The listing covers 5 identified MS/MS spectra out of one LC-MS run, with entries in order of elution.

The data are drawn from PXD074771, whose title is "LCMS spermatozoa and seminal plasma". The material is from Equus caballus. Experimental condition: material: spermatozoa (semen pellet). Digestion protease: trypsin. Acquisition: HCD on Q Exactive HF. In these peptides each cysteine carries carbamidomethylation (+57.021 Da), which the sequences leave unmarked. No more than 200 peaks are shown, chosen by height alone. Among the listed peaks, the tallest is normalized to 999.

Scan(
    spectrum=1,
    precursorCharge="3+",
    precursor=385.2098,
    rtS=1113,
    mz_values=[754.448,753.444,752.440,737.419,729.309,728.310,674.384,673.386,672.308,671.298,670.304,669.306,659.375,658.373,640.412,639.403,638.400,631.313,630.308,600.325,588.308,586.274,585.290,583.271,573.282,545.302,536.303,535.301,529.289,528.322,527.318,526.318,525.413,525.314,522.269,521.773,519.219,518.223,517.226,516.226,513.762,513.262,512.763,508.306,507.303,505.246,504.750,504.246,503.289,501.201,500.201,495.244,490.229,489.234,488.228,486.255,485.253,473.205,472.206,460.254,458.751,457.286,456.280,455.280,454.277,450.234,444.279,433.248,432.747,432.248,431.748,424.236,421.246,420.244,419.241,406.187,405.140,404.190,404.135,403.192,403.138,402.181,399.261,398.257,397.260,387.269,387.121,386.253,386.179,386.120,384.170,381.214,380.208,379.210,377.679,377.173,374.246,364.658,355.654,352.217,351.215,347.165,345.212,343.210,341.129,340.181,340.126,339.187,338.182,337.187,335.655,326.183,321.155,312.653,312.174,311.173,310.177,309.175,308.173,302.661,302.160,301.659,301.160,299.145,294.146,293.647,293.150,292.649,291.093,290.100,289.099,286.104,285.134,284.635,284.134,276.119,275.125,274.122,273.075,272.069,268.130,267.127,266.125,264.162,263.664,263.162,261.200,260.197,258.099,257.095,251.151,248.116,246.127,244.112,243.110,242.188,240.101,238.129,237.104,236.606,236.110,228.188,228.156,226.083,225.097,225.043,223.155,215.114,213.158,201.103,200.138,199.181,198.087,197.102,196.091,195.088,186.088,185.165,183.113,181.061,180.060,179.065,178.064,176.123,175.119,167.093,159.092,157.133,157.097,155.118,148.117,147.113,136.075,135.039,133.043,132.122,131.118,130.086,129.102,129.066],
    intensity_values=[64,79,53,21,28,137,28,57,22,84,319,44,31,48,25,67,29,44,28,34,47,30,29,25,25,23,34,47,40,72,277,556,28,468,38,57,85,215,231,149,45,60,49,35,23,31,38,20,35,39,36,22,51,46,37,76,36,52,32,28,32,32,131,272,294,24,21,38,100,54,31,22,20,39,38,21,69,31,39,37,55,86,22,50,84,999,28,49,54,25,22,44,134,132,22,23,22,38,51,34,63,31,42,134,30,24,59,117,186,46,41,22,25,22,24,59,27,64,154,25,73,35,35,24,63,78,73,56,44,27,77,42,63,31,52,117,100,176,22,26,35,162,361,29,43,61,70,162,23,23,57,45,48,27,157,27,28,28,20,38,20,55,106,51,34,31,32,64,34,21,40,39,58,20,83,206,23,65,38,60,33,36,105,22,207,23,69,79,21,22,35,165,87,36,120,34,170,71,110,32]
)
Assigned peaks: 147.113 y1, 260.197 y2, 397.260 y3, 454.277 y4, 525.314 y5, 263.162 y5++, 638.400 y6, 752.440 y7, 274.122 b2, 402.181 b3, 516.226 b4, 129.102 y1-H2O, 130.086 y1-NH3, 242.188 y2-H2O, 246.127 a2, 488.228 a4, 379.210 p-H2O+++, 133.043 immonium C(cam), 148.117 y1 iso1, 261.200 y2 iso1, 263.664 y5++ iso1
Suggested sequence: LCQNIAGHLK
Reliability: firm
PTMs: only the fixed ones

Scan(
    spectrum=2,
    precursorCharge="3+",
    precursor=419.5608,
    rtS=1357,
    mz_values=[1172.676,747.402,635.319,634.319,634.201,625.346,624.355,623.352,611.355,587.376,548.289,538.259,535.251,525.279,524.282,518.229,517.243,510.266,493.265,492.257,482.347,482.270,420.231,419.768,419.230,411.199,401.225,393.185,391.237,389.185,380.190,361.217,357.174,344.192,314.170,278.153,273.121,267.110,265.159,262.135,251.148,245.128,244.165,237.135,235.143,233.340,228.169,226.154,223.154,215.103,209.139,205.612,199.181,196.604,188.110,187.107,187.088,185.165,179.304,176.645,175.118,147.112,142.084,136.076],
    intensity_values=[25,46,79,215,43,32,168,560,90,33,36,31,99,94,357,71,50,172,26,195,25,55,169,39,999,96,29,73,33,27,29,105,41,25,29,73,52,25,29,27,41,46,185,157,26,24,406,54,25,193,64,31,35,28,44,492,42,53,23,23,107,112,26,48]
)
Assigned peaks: 147.112 y1, 278.153 y2, 535.251 y4, 634.319 y5, 747.402 y6, 237.135 b2, 411.199 b4, 510.266 b5, 623.352 b6, 389.185 y3-H2O, 517.243 y4-H2O, 518.229 y4-NH3, 393.185 b4-H2O, 492.257 b5-H2O, 209.139 a2, 482.270 a5, 357.174 int. VQE, 624.355 b6 iso1, 635.319 y5 iso1
Suggested sequence: HVSSVIVQEMK
Reliability: firm
PTMs: none

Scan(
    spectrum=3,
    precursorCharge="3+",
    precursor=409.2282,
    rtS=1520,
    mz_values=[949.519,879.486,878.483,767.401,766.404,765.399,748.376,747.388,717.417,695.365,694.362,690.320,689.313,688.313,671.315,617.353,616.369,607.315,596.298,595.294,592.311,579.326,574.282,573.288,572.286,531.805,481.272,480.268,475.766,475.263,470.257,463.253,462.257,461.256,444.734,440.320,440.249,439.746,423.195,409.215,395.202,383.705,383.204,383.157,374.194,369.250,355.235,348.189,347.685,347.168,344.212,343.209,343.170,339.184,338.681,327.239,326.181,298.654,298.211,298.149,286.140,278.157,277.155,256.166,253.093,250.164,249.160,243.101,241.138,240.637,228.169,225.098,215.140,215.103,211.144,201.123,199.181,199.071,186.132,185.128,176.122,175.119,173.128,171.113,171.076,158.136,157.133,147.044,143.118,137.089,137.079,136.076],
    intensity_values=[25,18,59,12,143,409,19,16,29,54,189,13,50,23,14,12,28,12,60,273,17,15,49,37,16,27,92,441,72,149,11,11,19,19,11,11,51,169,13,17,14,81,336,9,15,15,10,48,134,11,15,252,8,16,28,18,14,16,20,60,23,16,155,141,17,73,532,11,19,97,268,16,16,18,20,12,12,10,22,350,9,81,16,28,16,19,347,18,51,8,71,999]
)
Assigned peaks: 175.119 y1, 343.209 y3, 480.268 y4, 240.637 y4++, 595.294 y5, 298.149 y5++, 694.362 y6, 347.685 y6++, 765.399 y7, 383.204 y7++, 878.483 y8, 439.746 y8++, 949.519 y9, 475.263 y9++, 531.805 y10++, 277.155 b2, 326.181 y3-NH3, 462.257 y4-H2O, 338.681 y6-H2O++, 747.388 y7-H2O, 748.376 y7-NH3, 374.194 y7-H2O++, 249.160 a2, 143.118 int. AV-CO, 157.133 int. LA-CO, 171.113 int. AV, 185.128 int. LA, 215.103 int. VD, 225.098 int. DH-CO, 253.093 int. DH, 256.166 int. ALA, 286.140 int. AVD, 298.211 int. LAL, 355.235 int. ALAV, 369.250 int. LALA, 423.195 int. AVDH, 136.076 immonium Y, 137.079 immonium Y iso1, 158.136 int. LA-CO iso1, 176.122 y1 iso1, 186.132 int. LA iso1, 241.138 y4++ iso1, 250.164 a2 iso1, 278.157 b2 iso1, 339.184 y6-H2O++ iso1, 344.212 y3 iso1, 348.189 y6++ iso1, 383.705 y7++ iso1, 440.249 y8++ iso1, 475.766 y9++ iso1, 481.272 y4 iso1, 596.298 y5 iso1, 695.365 y6 iso1, 766.404 y7 iso1, 767.401 y7 iso2, 879.486 y8 iso1
Suggested sequence: YLALAVDHPAR
Reliability: firm
PTMs: none

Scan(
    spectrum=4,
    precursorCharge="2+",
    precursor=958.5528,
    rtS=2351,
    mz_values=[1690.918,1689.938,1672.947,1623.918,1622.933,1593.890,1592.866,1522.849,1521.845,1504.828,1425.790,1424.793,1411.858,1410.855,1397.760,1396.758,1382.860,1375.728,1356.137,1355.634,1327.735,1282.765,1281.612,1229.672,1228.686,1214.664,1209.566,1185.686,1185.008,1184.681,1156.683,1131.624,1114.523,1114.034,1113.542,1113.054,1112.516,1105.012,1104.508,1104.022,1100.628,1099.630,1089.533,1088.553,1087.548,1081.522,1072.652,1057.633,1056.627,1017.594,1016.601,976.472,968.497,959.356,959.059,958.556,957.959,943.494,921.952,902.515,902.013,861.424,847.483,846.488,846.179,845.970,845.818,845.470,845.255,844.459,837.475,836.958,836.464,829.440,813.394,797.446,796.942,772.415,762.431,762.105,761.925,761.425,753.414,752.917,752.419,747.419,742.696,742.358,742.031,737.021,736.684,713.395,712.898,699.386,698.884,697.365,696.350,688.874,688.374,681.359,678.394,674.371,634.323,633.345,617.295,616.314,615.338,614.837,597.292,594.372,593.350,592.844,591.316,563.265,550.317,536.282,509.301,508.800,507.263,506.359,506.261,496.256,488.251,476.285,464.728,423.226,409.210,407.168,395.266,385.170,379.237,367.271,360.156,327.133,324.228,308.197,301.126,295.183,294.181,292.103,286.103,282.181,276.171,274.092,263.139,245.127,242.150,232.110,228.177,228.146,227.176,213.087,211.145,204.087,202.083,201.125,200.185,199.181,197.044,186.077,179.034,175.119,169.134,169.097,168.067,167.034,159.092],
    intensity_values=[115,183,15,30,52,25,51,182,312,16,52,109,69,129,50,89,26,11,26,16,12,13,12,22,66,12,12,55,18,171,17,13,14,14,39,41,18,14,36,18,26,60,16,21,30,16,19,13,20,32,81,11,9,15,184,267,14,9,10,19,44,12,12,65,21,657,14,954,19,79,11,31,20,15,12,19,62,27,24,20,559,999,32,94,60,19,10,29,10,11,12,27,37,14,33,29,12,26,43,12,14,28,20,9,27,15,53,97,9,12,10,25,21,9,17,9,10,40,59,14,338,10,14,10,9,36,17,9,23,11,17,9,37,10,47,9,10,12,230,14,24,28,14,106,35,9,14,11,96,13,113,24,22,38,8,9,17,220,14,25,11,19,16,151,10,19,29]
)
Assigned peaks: 294.181 y2, 409.210 y3, 506.261 y4, 634.323 y5, 844.459 y7, 1099.630 y9, 550.317 y9++, 1214.664 y10, 1327.735 y11, 1424.793 y12, 712.898 y12++, 1521.845 y13, 761.425 y13++, 1592.866 y14, 796.942 y14++, 1689.938 y15, 845.470 y15++, 902.013 y16++, 227.176 b2, 324.228 b3, 395.266 b4, 1072.652 b10, 1410.855 b13, 1622.933 b15, 276.171 y2-H2O, 488.251 y4-H2O, 616.314 y5-H2O, 617.295 y5-NH3, 1504.828 y13-NH3, 752.419 y13-H2O++, 752.917 y13-NH3++, 836.464 y15-H2O++, 836.958 y15-NH3++, 199.181 a2, 367.271 a4, 1382.860 a13, 958.556 p++, 169.097 int. PA, 211.145 int. IP, 213.087 int. PD, 242.150 int. LQ, 282.181 int. IPA, 308.197 int. PPL, 360.156 int. PDF, 379.237 int. IPAP, 423.226 int. PPLD, 476.285 int. PAPPL, 591.316 int. PAPPLD, 678.394 int. PPLDRV, 200.185 a2 iso1, 295.183 y2 iso1, 507.263 y4 iso1, 713.395 y12++ iso1, 753.414 y13-NH3++ iso1, 761.925 y13++ iso1, 762.431 y13++ iso2, 797.446 y14++ iso1, 845.970 y15++ iso1, 902.515 y16++ iso1, 959.059 p++ iso1, 1100.628 y9 iso1, 1411.858 b13 iso1, 1425.790 y12 iso1, 1522.849 y13 iso1
Suggested sequence: LIPAPPLDRVPLQPDFK
Reliability: firm
PTMs: none

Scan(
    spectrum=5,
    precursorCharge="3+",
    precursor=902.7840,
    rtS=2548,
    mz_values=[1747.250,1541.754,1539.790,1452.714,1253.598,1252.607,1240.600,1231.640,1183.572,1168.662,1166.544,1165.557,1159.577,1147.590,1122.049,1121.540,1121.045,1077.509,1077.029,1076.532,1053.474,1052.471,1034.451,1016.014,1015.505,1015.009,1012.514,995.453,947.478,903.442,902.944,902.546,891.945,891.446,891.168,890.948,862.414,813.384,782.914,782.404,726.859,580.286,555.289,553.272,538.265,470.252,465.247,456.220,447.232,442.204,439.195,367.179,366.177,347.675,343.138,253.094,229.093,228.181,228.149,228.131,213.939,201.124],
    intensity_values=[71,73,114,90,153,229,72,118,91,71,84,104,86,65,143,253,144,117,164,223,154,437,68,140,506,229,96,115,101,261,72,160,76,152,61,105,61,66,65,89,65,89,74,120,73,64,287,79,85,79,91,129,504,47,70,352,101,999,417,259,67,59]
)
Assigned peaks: 553.272 y5, 995.453 y9, 1052.471 y10, 1165.557 y11, 1252.607 y12, 1452.714 y14, 726.859 y14++, 890.948 y17++, 947.478 y18++, 1076.532 y20++, 228.131 b2, 456.220 b4, 555.289 b5, 813.384 b7, 1541.754 b14, 1034.451 y10-H2O, 439.195 b4-NH3, 538.265 b5-NH3, 343.138 int. NNN, 442.204 int. NNNV, 891.446 y17++ iso1, 891.945 y17++ iso2, 1053.474 y10 iso1, 1077.029 y20++ iso1
Suggested sequence: LNNNVEELLQSSLSLGGQEQGPDHK
Reliability: good
PTMs: none